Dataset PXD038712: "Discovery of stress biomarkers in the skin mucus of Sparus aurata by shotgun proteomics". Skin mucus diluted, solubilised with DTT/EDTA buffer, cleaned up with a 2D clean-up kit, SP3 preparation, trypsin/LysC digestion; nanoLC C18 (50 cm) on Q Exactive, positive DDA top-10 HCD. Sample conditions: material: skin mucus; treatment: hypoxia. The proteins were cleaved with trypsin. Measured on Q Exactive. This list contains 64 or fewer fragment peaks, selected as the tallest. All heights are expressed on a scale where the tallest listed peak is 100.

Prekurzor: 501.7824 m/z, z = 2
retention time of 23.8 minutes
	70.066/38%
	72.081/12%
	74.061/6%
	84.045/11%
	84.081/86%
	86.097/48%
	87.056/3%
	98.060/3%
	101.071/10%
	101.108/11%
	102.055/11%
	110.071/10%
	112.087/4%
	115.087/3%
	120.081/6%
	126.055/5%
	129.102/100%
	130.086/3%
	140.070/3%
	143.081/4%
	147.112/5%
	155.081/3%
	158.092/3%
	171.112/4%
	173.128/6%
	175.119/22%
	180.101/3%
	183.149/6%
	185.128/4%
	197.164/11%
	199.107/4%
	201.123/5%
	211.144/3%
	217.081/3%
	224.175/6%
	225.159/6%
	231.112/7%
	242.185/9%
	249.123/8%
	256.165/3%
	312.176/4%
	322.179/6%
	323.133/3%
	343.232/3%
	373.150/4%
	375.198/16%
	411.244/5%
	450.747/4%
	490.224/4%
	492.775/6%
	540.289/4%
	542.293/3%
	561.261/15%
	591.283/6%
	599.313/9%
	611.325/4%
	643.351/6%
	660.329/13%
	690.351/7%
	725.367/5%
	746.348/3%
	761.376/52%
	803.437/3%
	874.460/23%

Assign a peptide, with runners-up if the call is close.
KLTVADAER, 0.99

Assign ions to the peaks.
immonium K-NH3: 84.08
y7: 761.38
immonium L/I: 86.10
y8: 874.46
y1: 175.12
y3: 375.20
y5: 561.26
y6: 660.33
immonium V: 72.08
a1: 101.11
immonium E-H2O: 84.05
immonium E: 102.06
b2: 242.19
precursor-H2O 2+: 492.78
b2-H2O: 224.18
b2-NH3: 225.16
immonium T: 74.06
y4: 490.22
immonium R-NH3: 112.09
y1-NH3: 158.09
b3: 343.23

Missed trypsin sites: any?
No cut occurred after K1, so the count is 1.

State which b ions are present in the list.
b2 and b3.